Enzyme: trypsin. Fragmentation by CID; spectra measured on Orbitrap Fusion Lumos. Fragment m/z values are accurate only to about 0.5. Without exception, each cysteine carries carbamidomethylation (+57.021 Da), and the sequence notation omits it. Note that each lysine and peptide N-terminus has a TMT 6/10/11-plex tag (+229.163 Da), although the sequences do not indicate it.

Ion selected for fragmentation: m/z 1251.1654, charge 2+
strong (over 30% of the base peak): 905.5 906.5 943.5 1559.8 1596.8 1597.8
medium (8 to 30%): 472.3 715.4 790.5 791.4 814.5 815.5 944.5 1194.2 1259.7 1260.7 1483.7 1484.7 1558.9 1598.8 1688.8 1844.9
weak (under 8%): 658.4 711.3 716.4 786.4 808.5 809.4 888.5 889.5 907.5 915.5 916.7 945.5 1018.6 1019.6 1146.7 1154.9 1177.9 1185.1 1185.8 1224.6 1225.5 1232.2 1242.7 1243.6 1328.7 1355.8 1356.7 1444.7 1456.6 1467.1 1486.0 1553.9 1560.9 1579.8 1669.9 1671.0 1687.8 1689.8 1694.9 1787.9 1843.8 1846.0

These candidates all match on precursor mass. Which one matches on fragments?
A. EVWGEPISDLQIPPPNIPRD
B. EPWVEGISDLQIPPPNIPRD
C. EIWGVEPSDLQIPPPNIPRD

Candidate C.

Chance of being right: 0.99
Peak annotations: [(472.3, "b2"), (658.4, "b3"), (711.3, "y6"), (715.4, "b4"), (716.4, "b4 M+1"), (786.4, "a5"), (790.5, "y7-H2O"), (791.4, "y7-NH3"), (808.5, "y7"), (809.4, "y7 M+1"), (814.5, "b5"), (815.5, "b5 M+1"), (888.5, "y8-NH3"), (905.5, "y8"), (906.5, "y8 M+1"), (915.5, "a6"), (943.5, "b6"), (944.5, "b6 M+1"), (1018.6, "y9"), (1019.6, "y9 M+1"), (1146.7, "y10"), (1224.6, "b9-H2O"), (1259.7, "y11"), (1355.8, "b10"), (1444.7, "y13-NH3"), (1483.7, "b11"), (1558.9, "y14"), (1579.8, "b12-NH3"), (1596.8, "b12"), (1669.9, "y15-H2O"), (1687.8, "y15"), (1843.8, "y17")]